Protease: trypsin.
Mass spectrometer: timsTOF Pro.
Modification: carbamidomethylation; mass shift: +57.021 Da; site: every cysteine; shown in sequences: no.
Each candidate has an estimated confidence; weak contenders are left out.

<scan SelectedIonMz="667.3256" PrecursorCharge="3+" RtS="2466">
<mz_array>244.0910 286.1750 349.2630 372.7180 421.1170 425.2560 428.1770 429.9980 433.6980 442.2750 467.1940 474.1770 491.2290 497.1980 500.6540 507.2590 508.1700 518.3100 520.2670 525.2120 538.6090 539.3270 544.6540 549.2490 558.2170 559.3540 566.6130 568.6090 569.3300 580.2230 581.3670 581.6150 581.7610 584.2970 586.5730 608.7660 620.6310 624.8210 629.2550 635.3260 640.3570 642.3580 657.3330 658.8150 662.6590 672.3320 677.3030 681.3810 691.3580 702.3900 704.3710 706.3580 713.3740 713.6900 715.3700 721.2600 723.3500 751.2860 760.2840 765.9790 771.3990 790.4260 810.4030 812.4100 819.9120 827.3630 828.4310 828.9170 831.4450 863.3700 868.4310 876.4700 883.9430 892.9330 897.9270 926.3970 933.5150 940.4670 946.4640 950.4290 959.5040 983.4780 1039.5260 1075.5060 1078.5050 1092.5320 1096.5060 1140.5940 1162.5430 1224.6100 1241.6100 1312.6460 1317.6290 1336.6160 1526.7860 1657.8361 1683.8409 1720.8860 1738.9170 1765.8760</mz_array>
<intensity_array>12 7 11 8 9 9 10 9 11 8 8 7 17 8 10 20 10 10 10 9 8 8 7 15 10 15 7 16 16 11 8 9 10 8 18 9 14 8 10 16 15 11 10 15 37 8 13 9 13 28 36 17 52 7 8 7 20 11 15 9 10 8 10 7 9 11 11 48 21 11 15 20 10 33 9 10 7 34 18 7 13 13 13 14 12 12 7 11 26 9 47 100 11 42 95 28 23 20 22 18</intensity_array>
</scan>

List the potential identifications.
TNEETIATTVAYANAM[Oxidation]RK
P(correct): 99%

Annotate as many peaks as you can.
1312.65	y12
1526.79	y14
713.37	y13++
1241.61	y11
704.37	y13-H2O++
940.47	y8
892.93	y16++
706.36	y6
635.33	y5
1039.53	y9
1140.59	y10
642.36	y6-CH4SO
828.43	y15++
520.27	y9++
883.94	y16-H2O++
1224.61	y11-NH3
819.91	y15-NH3++
474.18	b4
286.18	int(TIA)

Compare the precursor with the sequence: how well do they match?
The calculated m/z is 667.3300, so the error is -6.5 ppm.